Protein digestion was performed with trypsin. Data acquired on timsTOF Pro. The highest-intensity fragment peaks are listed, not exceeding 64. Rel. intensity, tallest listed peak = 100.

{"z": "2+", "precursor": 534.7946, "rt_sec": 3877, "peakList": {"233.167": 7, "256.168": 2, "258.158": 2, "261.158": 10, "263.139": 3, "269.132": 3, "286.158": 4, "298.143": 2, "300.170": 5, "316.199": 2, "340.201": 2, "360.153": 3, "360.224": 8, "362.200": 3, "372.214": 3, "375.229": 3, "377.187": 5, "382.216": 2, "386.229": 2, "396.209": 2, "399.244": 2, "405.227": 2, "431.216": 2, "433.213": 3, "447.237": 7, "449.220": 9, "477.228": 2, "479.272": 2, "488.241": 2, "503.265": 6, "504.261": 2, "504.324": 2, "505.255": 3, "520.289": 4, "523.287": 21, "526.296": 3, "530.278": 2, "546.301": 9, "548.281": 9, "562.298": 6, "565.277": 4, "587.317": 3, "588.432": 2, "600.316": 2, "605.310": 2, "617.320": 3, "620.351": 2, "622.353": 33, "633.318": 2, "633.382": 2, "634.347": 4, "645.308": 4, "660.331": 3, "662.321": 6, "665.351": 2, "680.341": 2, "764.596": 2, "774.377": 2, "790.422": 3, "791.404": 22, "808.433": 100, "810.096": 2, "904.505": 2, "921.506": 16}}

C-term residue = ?
The residue is lysine (K).

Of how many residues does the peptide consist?
8 residues long.

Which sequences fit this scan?
FLWVYVNK (0.99)

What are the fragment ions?
a2+ 233.167, b2+ 261.158, int VY 263.139, int LW 300.170, y3+ 360.224, y6-NH3++ 396.209, b3+ 447.237, y4+ 523.287, b4+ 546.301, int WVYV 548.281, int LWVY 562.298, y5+ 622.353, b6-H2O+ 790.422, y6-NH3+ 791.404, b6+ 808.433, y7-NH3+ 904.505, y7+ 921.506

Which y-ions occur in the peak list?
y3, y4, y5 and y7.

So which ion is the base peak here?
The peak at m/z 808.433 comes from b6+, that is, the first 6 residues (FLWVYV), charge 1+.

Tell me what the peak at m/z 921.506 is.
The ion y7+ accounts for m/z 921.506: the last 7 residues (LWVYVNK), charge 1+.

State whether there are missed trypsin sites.
Missed cleavages: none.